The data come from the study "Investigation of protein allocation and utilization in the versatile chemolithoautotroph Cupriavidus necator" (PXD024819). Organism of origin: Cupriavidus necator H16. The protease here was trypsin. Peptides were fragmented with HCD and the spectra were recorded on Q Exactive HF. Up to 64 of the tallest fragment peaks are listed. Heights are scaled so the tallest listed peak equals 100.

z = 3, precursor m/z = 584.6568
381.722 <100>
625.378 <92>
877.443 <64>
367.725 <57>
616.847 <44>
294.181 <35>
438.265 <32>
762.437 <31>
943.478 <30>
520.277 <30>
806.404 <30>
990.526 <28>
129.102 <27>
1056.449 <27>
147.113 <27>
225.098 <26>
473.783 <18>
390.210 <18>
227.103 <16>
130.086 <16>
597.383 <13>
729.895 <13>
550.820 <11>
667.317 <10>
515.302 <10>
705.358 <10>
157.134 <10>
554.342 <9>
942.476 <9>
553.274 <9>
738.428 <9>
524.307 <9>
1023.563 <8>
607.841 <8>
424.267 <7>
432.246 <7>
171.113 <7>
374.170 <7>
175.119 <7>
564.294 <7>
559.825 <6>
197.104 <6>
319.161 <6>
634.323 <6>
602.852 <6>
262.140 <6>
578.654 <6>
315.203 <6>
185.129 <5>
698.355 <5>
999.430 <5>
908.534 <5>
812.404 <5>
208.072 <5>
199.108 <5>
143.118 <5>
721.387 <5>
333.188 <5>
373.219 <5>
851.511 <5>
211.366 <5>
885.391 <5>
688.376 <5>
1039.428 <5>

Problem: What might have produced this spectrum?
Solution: VRNIAAHLATANPEFK
Confidence in the match: 99%

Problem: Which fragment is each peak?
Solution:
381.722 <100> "b7++"
625.378 <92> "b6"
877.443 <64> "y8"
367.725 <57> "?"
616.847 <44> "b12++"
294.181 <35> "y2"
438.265 <32> "b8++"
762.437 <31> "b7"
943.478 <30> "?"
520.277 <30> "y4"
806.404 <30> "y7"
990.526 <28> "y9"
129.102 <27> "y1-H2O"
1056.449 <27> "?"
147.113 <27> "y1"
225.098 <26> "?"
473.783 <18> "b9++"
390.210 <18> "?"
227.103 <16> "int. PE"
130.086 <16> "y1-NH3"
597.383 <13> "a6"
729.895 <13> "b14++"
550.820 <11> "b11-H2O++"
667.317 <10> "?"
515.302 <10> "b10-H2O++"
705.358 <10> "y6"
157.134 <10> "int. IA-CO"
554.342 <9> "b5"
942.476 <9> "?"
553.274 <9> "?"
738.428 <9> "?"
524.307 <9> "b10++"
1023.563 <8> "?"
607.841 <8> "b12-H2O++"
424.267 <7> "?"
432.246 <7> "?"
171.113 <7> "?"
374.170 <7> "int. PEF"
175.119 <7> "?"
564.294 <7> "y10++"
559.825 <6> "b11++"
197.104 <6> "?"
319.161 <6> "?"
634.323 <6> "y5"
602.852 <6> "?"
262.140 <6> "?"
578.654 <6> "precursor-H2O+++"
315.203 <6> "?"
185.129 <5> "int. IA"
698.355 <5> "?"
999.430 <5> "?"
908.534 <5> "?"
812.404 <5> "?"
208.072 <5> "?"
199.108 <5> "int. PE-CO"
143.118 <5> "?"
721.387 <5> "b14-NH3++"
333.188 <5> "?"
373.219 <5> "?"
851.511 <5> "?"
211.366 <5> "?"
885.391 <5> "?"
688.376 <5> "?"
1039.428 <5> "?"

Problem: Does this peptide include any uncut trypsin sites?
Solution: Number missed: 1, directly after R2.

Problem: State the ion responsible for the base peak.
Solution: m/z 381.722: b7++, the first 7 residues (VRNIAAH), charge 2+.

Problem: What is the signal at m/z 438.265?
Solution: The peak at m/z 438.265 is assigned to b8++, which represents the first 8 residues (VRNIAAHL), charge 2+.

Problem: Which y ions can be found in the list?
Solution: y1, y2, y4, y5, y6, y7, y8, y9 and y10.